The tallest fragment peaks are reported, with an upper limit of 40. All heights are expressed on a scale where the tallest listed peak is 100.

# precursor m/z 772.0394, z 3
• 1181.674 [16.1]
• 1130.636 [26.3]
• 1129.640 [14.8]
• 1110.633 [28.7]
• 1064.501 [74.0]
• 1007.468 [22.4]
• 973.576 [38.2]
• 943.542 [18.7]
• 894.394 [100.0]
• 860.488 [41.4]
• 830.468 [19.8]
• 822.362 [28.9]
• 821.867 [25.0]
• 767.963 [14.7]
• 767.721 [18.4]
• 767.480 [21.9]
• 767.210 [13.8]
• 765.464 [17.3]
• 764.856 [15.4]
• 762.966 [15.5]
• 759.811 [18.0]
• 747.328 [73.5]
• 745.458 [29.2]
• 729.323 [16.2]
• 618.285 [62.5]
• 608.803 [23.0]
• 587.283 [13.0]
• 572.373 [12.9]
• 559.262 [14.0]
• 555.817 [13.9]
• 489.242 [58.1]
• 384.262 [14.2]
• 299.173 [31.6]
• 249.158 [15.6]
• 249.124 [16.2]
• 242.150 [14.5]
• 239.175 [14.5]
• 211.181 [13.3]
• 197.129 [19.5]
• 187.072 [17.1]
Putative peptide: YLNQGDFIGELGLFEEGQER
Est. probability: 90%
Other possibilities: none
Chemical formula: C103H152N26O35 | Precursor error: +2.2 ppm | Matched intensity: 39% | Cleavages seen: 5 of 19 | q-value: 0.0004 | Precursor neutral mass: 2313.096 Da
Fragment ions:
• 1181.674 [16.1] [?]
• 1130.636 [26.3] [?]
• 1129.640 [14.8] [?]
• 1110.633 [28.7] [?]
• 1064.501 [74.0] [y9]
• 1007.468 [22.4] [?]
• 973.576 [38.2] [?]
• 943.542 [18.7] [?]
• 894.394 [100.0] [y7]
• 860.488 [41.4] [?]
• 830.468 [19.8] [?]
• 822.362 [28.9] [?]
• 821.867 [25.0] [?]
• 767.963 [14.7] [?]
• 767.721 [18.4] [?]
• 767.480 [21.9] [?]
• 767.210 [13.8] [?]
• 765.464 [17.3] [?]
• 764.856 [15.4] [?]
• 762.966 [15.5] [?]
• 759.811 [18.0] [?]
• 747.328 [73.5] [y6]
• 745.458 [29.2] [?]
• 729.323 [16.2] [y6-H2O]
• 618.285 [62.5] [y5]
• 608.803 [23.0] [?]
• 587.283 [13.0] [?]
• 572.373 [12.9] [?]
• 559.262 [14.0] [?]
• 555.817 [13.9] [?]
• 489.242 [58.1] [y4]
• 384.262 [14.2] [?]
• 299.173 [31.6] [?]
• 249.158 [15.6] [a2]
• 249.124 [16.2] [?]
• 242.150 [14.5] [?]
• 239.175 [14.5] [?]
• 211.181 [13.3] [?]
• 197.129 [19.5] [?]
• 187.072 [17.1] [GE internal]

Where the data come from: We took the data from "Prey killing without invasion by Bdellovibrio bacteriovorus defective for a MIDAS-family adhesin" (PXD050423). For digestion, trypsin was used. Fragment spectra were generated by HCD and measured on Q Exactive.